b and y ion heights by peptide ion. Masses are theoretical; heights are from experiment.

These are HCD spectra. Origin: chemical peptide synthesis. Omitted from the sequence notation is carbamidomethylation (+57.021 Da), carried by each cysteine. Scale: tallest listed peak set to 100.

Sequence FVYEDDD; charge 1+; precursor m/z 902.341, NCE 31
247.144 ; intensité 100 b2
410.207 ; intensité 28 b3
364.099 ; intensité 22 y3
249.072 ; intensité 19 y2
656.205 ; intensité 18 y5
493.141 ; intensité 11 y4
539.250 ; intensité 5 b4
134.045 ; intensité 4 y1

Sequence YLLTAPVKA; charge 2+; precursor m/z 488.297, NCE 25
699.440 ; intensité 100 y7
277.155 ; intensité 54 b2
586.356 ; intensité 39 y6
414.271 ; intensité 17 y4
485.308 ; intensité 14 y5
812.524 ; intensité 12 y8
218.150 ; intensité 6 y2
390.239 ; intensité 6 b3
350.224 ; intensité 4 y7 2+
491.286 ; intensité 2 b4
562.324 ; intensité 2 b5

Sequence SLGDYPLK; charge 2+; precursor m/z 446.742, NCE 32
692.361 ; intensité 100 y6
357.250 ; intensité 89 y3
520.313 ; intensité 56 y4
201.123 ; intensité 25 b2
147.113 ; intensité 17 y1
260.197 ; intensité 9 y2
635.340 ; intensité 5 y5
805.445 ; intensité 3 y7
258.145 ; intensité 2 b3
403.226 ; intensité 1 y7 2+

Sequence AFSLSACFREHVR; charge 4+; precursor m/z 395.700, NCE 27
581.283 ; intensité 100 y9 2+
537.767 ; intensité 14 y8 2+
637.825 ; intensité 10 y10 2+
681.341 ; intensité 8 y11 2+
502.248 ; intensité 7 y7 2+
219.113 ; intensité 5 b2
175.119 ; intensité 4 y1
422.233 ; intensité 3 y6 2+
387.858 ; intensité 2 y9 3+
411.246 ; intensité 1 y3

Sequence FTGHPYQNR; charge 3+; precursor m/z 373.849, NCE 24
677.337 ; intensité 100 y5
486.736 ; intensité 50 y8 2+
407.701 ; intensité 20 y6 2+
339.172 ; intensité 17 y5 2+
436.212 ; intensité 12 y7 2+
580.284 ; intensité 9 y4
417.220 ; intensité 7 y3
249.123 ; intensité 3 b2
175.119 ; intensité 2 y1
443.204 ; intensité 2 b4
289.162 ; intensité 1 y2

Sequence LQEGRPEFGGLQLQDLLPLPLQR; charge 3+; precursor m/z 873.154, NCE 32
723.451 ; intensité 100 y6
513.314 ; intensité 20 y4
836.535 ; intensité 16 y7
656.836 ; intensité 12 b12 2+
242.150 ; intensité 11 b2
1064.646 ; intensité 10 y9
1184.606 ; intensité 10 b11
1312.664 ; intensité 10 b12
834.921 ; intensité 9 b15 2+
949.619 ; intensité 8 y8
1071.522 ; intensité 8 b10
584.315 ; intensité 7 b5
713.378 ; intensité 6 b13 2+
1192.705 ; intensité 6 y10
175.119 ; intensité 5 y1
592.807 ; intensité 4 b11 2+
1425.749 ; intensité 4 b13
362.229 ; intensité 3 y6 2+
536.265 ; intensité 3 b10 2+
810.410 ; intensité 3 b7
891.463 ; intensité 3 b16 2+
957.479 ; intensité 3 b8
1305.789 ; intensité 3 y11
371.193 ; intensité 2 b3
626.398 ; intensité 2 y5
777.407 ; intensité 2 b14 2+
1188.655 ; intensité 2 y21 2+
1668.834 ; intensité 2 b15
257.161 ; intensité 1 y4 2+
1014.500 ; intensité 1 b9

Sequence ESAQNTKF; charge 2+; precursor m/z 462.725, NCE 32
166.086 ; intensité 100 y1
509.272 ; intensité 99 y4
294.181 ; intensité 89 y2
708.367 ; intensité 50 y6
395.229 ; intensité 38 y3
637.330 ; intensité 32 y5
795.400 ; intensité 28 y7
217.082 ; intensité 16 b2

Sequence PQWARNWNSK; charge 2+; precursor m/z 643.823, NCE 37
1061.528 ; intensité 100 y8
226.119 ; intensité 87 b2
147.113 ; intensité 42 y1
234.145 ; intensité 35 y2
875.448 ; intensité 33 y7
1189.586 ; intensité 26 y9
1053.501 ; intensité 20 b8
753.379 ; intensité 18 b6
639.336 ; intensité 13 b5
939.458 ; intensité 13 b7
527.254 ; intensité 11 b8 2+
534.267 ; intensité 11 y4
348.188 ; intensité 10 y3
412.198 ; intensité 9 b3
648.310 ; intensité 9 y5
804.411 ; intensité 9 y6
483.235 ; intensité 7 b4
1140.533 ; intensité 7 b9
595.297 ; intensité 6 y9 2+

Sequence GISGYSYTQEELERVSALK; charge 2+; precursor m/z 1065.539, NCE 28
980.487 ; intensité 100 y17 2+
826.928 ; intensité 40 y14 2+
936.971 ; intensité 38 y16 2+
1402.754 ; intensité 30 y12
260.197 ; intensité 25 y2
673.436 ; intensité 25 y6
418.266 ; intensité 24 y4
1044.605 ; intensité 22 y9
1173.647 ; intensité 22 y10
1301.706 ; intensité 21 y11
915.562 ; intensité 20 y8
147.113 ; intensité 19 y1
935.945 ; intensité 19 b17 2+
331.234 ; intensité 17 y3
802.478 ; intensité 16 y7
908.460 ; intensité 16 y15 2+
992.487 ; intensité 15 b18 2+
1652.849 ; intensité 15 y14
478.230 ; intensité 11 b5
1565.817 ; intensité 11 y13
517.334 ; intensité 10 y5
565.262 ; intensité 9 b6
783.412 ; intensité 8 y13 2+
171.113 ; intensité 7 b2
728.325 ; intensité 7 b7
829.373 ; intensité 7 b8
1037.029 ; intensité 7 y18 2+
1086.474 ; intensité 7 b10
807.376 ; intensité 6 b14 2+
900.426 ; intensité 6 b16 2+
258.145 ; intensité 5 b3
315.166 ; intensité 5 b4
856.910 ; intensité 3 b15 2+
1613.744 ; intensité 2 b14
1870.882 ; intensité 2 b17

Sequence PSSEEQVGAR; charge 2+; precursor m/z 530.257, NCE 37
962.454 ; intensité 100 y9
875.422 ; intensité 72 y8
175.119 ; intensité 28 y1
659.347 ; intensité 27 y6
185.092 ; intensité 20 b2
530.305 ; intensité 17 y5
788.390 ; intensité 17 y7
303.178 ; intensité 15 y3
402.246 ; intensité 6 y4

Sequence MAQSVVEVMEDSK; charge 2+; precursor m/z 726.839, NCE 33
936.434 ; intensité 100 y8
609.255 ; intensité 60 y5
837.366 ; intensité 55 y7
1122.535 ; intensité 50 y10
708.323 ; intensité 44 y6
234.145 ; intensité 38 y2
331.143 ; intensité 34 b3
478.214 ; intensité 31 y4
349.172 ; intensité 30 y3
203.085 ; intensité 29 b2
1035.503 ; intensité 28 y9
147.113 ; intensité 15 y1
418.175 ; intensité 14 b4
1250.593 ; intensité 7 y11
1104.506 ; intensité 5 b10
1321.630 ; intensité 5 y12
517.244 ; intensité 4 b5
419.187 ; intensité 2 y7 2+
616.312 ; intensité 2 b6
745.355 ; intensité 2 b7

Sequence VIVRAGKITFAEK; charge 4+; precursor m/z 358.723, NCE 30
595.309 ; intensité 100 y5
494.261 ; intensité 95 y4
147.113 ; intensité 82 y1
347.193 ; intensité 78 y3
276.155 ; intensité 35 y2
610.362 ; intensité 32 y11 2+
444.938 ; intensité 31 y12 3+
407.243 ; intensité 29 y11 3+
213.160 ; intensité 23 b2
708.393 ; intensité 13 y6
560.827 ; intensité 9 y10 2+
298.158 ; intensité 6 y5 2+

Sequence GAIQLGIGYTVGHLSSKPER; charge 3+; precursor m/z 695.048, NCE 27
800.926 ; intensité 100 y15 2+
857.468 ; intensité 48 y16 2+
715.873 ; intensité 40 y13 2+
921.497 ; intensité 25 y17 2+
242.150 ; intensité 23 b3
772.415 ; intensité 14 y14 2+
370.208 ; intensité 12 b4
483.293 ; intensité 10 b5
687.362 ; intensité 5 y12 2+
401.214 ; intensité 4 y3
540.314 ; intensité 4 b6
605.831 ; intensité 4 y11 2+
1010.538 ; intensité 4 y9
175.119 ; intensité 3 y1
653.398 ; intensité 3 b7
703.373 ; intensité 3 y6
505.773 ; intensité 2 y9 2+
953.516 ; intensité 2 y8
978.039 ; intensité 2 y18 2+
129.066 ; intensité 1 b2
555.307 ; intensité 1 y10 2+
616.341 ; intensité 1 y5
816.457 ; intensité 1 y7
873.483 ; intensité 1 b9